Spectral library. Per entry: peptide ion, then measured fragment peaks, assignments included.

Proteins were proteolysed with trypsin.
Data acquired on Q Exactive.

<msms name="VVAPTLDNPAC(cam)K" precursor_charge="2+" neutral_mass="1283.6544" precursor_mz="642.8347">
<mz>158.093 169.097 171.113 171.149 175.119 179.048 181.097 183.150 187.144 197.129 199.109 199.144 209.915 211.144 212.103 213.087 215.140 226.119 227.103 230.078 251.150 252.134 260.196 270.145 270.181 294.181 307.142 326.173 327.203 329.128 352.162 353.218 367.236 369.187 378.181 427.221 438.307 457.223 466.303 475.233 508.247 524.238 531.261 541.256 543.766 589.277 612.295 626.363 692.326 704.301 709.347 712.337 817.388 819.381 849.417 901.420 918.434 928.416 998.473 1015.487 1045.490 1086.524 1088.512 1174.566</mz>
<ab>5.34 13.77 40.10 97.06 24.84 9.75 9.98 4.42 8.35 7.01 29.36 100.00 5.84 10.14 6.90 5.32 8.29 4.64 5.56 7.84 3.97 4.46 4.36 10.36 15.92 5.89 26.30 3.97 6.05 7.37 4.13 6.95 9.21 15.12 4.49 11.81 9.08 4.31 4.70 58.54 43.92 6.37 8.65 7.73 4.76 35.52 4.65 4.17 4.27 34.76 5.22 15.16 40.81 4.33 9.98 4.09 49.52 7.09 5.47 51.39 4.71 26.00 4.36 7.20</ab>
<ion>"" "int. AP" "int. VA" "a2" "" "" "int. PT-H2O" "" "int. TL-CO" "int. TL-H2O" "int. PT" "b2" "" "" "int. NP" "" "int. TL" "" "" "int. DN" "" "int. APT-H2O" "" "int. APT" "b3" "" "y2" "" "" "int. PAC(cam)" "" "" "b4" "" "y3" "int. PTLD" "" "y4-H2O" "" "y4" "y9++" "" "" "" "y10++" "y5" "" "" "" "y6" "" "" "y7" "" "" "" "y8" "" "" "y9" "" "y10" "" ""</ion>
</msms>
Assignment confidence: very strong